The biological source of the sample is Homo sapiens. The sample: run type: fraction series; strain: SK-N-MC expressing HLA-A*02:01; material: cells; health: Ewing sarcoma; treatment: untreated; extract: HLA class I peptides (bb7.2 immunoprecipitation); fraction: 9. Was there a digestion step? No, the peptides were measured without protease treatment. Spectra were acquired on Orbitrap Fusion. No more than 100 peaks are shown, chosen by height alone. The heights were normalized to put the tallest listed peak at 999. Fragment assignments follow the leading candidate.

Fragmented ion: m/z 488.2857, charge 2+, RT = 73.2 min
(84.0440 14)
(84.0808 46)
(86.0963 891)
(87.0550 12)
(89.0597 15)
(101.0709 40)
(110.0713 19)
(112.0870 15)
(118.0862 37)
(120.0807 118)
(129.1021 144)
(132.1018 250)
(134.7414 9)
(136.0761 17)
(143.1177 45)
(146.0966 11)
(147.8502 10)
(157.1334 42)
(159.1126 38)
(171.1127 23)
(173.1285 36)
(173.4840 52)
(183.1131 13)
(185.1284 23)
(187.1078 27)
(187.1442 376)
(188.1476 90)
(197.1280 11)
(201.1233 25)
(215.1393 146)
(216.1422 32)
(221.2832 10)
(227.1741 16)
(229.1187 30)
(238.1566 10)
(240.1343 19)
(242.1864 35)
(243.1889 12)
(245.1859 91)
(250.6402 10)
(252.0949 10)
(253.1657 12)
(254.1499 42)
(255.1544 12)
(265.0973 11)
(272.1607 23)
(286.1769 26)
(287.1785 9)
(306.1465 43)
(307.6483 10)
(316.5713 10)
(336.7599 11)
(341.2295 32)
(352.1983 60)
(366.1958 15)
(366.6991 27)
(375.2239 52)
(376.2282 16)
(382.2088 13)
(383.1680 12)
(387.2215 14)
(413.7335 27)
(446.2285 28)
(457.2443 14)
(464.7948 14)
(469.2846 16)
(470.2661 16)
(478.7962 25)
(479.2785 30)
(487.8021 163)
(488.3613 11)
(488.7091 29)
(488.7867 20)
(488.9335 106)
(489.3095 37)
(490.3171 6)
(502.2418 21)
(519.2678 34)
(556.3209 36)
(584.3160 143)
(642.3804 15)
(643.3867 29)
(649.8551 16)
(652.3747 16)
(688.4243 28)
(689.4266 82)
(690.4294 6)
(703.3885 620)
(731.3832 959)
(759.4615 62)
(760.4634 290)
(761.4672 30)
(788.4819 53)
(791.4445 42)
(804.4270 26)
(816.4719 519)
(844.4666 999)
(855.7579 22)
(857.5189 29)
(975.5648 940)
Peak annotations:
132.1018,y1+
245.1859,y2+
791.4445,y7+
185.1284,b2+
341.2295,b3+
584.3160,b6+
731.3832,b7+
366.1958,b7++
844.4666,b8+
227.1741,y2-H2O+
387.2215,y7-H2O++
413.7335,b8-H2O++
157.1334,a2+
556.3209,a6+
703.3885,a7+
816.4719,a8+
479.2785,prec-H2O++
975.5648,prec+
84.0440,Imm-E-H2O
86.0963,Imm-L/I
112.0870,Imm-R-NH3
120.0807,Imm-F
Shortlist:
#1 ALREGGFLL (98%)
PTMs: none
Calculated mass: 974.5549 Da
Share of listed intensity explained: 66%
Bonds covered: 5 of 8
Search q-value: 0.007
Protein's organism: Homo sapiens
Order not shown by the fragments: A1-L2, E4-G6